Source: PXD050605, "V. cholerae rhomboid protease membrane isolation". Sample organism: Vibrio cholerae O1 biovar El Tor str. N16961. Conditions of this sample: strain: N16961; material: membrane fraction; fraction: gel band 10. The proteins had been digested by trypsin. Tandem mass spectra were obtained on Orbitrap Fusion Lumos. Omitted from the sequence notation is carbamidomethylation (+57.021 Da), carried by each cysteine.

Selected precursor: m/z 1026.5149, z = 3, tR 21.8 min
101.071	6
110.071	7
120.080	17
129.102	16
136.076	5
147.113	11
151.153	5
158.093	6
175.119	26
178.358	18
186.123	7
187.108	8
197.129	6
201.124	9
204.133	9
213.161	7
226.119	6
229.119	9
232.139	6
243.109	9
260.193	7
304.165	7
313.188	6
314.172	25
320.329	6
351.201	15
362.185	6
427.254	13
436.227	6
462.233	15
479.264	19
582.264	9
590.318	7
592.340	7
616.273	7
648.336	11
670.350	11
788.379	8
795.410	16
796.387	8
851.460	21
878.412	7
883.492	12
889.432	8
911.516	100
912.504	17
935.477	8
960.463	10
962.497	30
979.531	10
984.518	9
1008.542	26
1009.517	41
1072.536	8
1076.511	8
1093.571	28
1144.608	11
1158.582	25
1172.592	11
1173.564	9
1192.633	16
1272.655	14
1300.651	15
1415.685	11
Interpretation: VEAVRDQLNFQNNDELVNQSTAIQFGK
Posterior probability: 99%
PTMs: none
Chemical formula: C132H209N39O46
Calculated monoisotopic mass: 3076.5214 Da
Precursor mass error: +0.5 ppm
Matched intensity: 37%
Source protein: Penicillin-binding protein activator LpoB (VC_1894, Q9KQV4)
Protein positions: 110-136
Protein's organism: Vibrio cholerae
Neutral mass: 3076.523 Da
Ions assigned:
y1 147.113
y2 204.133
y3 351.201
y4 479.264
y5 592.340
y8 851.460
y9 979.531
y10 1093.571
y11 1192.633
y16++ 889.432
b2 229.119
b6 670.350
b10 1172.592
b11 1300.651
y1-H2O 129.102
y2-H2O 186.123
y2-NH3 187.108
y4-NH3 462.233
y9-NH3 962.497
b15-NH3++ 878.412
a2 201.124
a10 1144.608
int AIQ 313.188
imm Q 101.071
imm F 120.080